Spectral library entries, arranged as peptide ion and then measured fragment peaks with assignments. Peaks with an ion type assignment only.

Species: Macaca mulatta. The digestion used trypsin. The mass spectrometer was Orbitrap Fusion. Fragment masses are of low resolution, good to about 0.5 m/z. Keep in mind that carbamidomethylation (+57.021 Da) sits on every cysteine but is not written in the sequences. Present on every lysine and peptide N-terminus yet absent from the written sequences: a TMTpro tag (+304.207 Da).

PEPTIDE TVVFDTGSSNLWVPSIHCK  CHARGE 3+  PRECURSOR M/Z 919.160
505.33[5%] <b2+>,
523.34[25%] <y6++>,
572.84[7%] <y7++>,
604.43[6%] <b3+>,
611.35[12%] <y2+>,
665.98[3%] <y8++>,
713.36[42%] <b11++>,
748.54[16%] <y3+>,
751.56[5%] <b4+>,
797.44[4%] <b12-H2O++>,
806.48[7%] <b12++>,
866.52[13%] <b5+ or y12++>,
945.41[8%] <y14++>,
967.54[7%] <b6+>,
1045.66[100%] <y6+>,
1046.60[36%] <y6+ isotope>,
1144.63[9%] <y7+>,
1145.67[6%] <y7+ isotope>,
1330.86[4%] <y8+>,
1331.72[4%] <y8+ isotope>,
1425.85[12%] <b11+ or y9-H2O+>,
1710.96[13%] <b13+>,
1711.88[11%] <b13+ isotope>
Confidence in the match: 99%

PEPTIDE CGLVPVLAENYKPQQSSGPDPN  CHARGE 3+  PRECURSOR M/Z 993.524
499.23[6%] <y5+>,
586.26[10%] <y6+>,
673.32[8%] <y7+>,
729.89[8%] <y11++>,
734.48[14%] <b4+>,
760.95[8%] <b11++>,
801.33[3%] <y8+>,
977.13[100%] <b12++>,
1008.51[5%] <y10-H2O+>,
1026.54[70%] <y10+>,
1027.52[35%] <y10+ isotope>,
1089.56[7%] <b14++>,
1114.65[7%] <b8+>,
1123.14[4%] <y18++>,
1153.69[12%] <b15++>,
1197.23[12%] <b16++>,
1240.73[11%] <b17++>,
1269.24[7%] <b18++>,
1375.35[22%] <b20++>,
1458.78[4%] <y11+>,
1520.95[5%] <b11+>
Confidence in the match: 99%

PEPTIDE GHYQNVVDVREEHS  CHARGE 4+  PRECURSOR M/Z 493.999
378.73[79%] <y6++>,
499.32[4%] <b2+>,
502.34[10%] <b6++>,
551.86[4%] <b7++>,
592.35[4%] <y10++>,
609.41[100%] <b8++>,
662.42[2%] <b3+>
Confidence in the match: 99%